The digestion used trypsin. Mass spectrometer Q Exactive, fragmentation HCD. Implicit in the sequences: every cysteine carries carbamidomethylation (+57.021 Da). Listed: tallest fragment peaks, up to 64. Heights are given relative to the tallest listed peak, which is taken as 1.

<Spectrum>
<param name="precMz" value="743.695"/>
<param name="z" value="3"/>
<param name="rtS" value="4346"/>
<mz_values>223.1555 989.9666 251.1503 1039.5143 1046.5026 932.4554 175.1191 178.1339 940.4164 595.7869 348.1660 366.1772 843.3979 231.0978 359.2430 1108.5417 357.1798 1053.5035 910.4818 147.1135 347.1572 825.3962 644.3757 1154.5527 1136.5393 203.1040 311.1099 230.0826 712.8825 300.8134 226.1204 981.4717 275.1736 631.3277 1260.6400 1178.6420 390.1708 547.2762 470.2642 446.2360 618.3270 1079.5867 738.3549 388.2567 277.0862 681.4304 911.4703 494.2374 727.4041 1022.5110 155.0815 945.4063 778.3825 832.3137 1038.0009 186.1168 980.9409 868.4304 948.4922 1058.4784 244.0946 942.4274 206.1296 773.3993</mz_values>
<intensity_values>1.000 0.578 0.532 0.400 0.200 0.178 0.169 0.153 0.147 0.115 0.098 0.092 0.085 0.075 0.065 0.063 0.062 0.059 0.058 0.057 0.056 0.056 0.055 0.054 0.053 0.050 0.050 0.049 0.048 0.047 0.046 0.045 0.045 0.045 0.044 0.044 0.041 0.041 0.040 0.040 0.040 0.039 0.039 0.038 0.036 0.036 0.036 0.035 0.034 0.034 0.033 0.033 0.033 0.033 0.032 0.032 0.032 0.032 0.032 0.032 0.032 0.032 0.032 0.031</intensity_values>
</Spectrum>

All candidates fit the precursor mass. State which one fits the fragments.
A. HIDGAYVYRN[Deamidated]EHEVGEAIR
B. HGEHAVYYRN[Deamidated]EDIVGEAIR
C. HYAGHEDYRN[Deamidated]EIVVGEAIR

A
Matching the b and y ions to the spectrum gives 14 for A, 5 for B and 4 for C.

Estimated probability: 0.98
Ions assigned: 175.1191 [y(1)], 223.1555 [a(2)], 244.0946 [int DGA], 251.1503 [b(2)], 348.1660 [b(3)-H2O], 357.1798 [int IDGA], 359.2430 [y(3)], 366.1772 [b(3)], 470.2642 [y(4)-H2O], 494.2374 [b(5)], 595.7869 [b(10)++], 644.3757 [y(6)], 738.3549 [b(7)-H2O], 778.3825 [y(13)-NH3++], 868.4304 [y(14)++], 910.4818 [y(8)], 932.4554 [y(16)++], 981.4717 [y(17)-NH3++], 989.9666 [y(17)++], 1038.0009 [y(18)-NH3++], 1039.5143 [y(9)], 1046.5026 [y(18)++], 1136.5393 [y(10)-H2O], 1154.5527 [y(10)]